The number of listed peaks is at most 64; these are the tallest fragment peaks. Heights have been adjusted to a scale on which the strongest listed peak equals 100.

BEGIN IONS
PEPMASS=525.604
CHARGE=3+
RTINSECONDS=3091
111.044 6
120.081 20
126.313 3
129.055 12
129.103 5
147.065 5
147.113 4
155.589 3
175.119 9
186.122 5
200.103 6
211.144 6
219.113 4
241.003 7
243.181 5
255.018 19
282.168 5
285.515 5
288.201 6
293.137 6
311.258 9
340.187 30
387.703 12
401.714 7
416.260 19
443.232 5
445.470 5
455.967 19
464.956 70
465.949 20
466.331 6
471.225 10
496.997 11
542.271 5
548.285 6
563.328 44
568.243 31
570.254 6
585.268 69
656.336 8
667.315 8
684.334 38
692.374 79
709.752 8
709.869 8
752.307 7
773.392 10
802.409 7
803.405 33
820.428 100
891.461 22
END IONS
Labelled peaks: 175.119 (y1 +R), 288.201 (y2 +L), 416.260 (y3 +Q), 563.328 (y4 +F), 282.168 (y4²⁺), 692.374 (y5 +E), 820.428 (y6 +Q), 891.461 (y7 +A), 211.144 (b2 +PL), 340.187 (b3 +E), 471.225 (b4 +M), 585.268 (b5 +N), 684.334 (b6 +V), 802.409 (y6-H2O), 803.405 (y6-NH3), 401.714 (y6-H2O²⁺), 568.243 (b5-NH3), 667.315 (b6-NH3), 443.232 (a4), 200.103 (internal-AQ), 120.081 (Imm-F)
Suggested sequence: PLEMNVAQEFQLR (very strong)
Molecular formula: C69H111N19O21S | Explained intensity: 65% | Bond coverage: 11 of 12 | From protein: Interleukin-12 receptor subunit beta-1 (IL12RB1, P42701) | Location: 199-211 | Taxon: Homo sapiens | Measured neutral mass: 1573.790 Da | Order taken from the database: P1-L2

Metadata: The biological source of the sample is Homo sapiens. These are HCD spectra.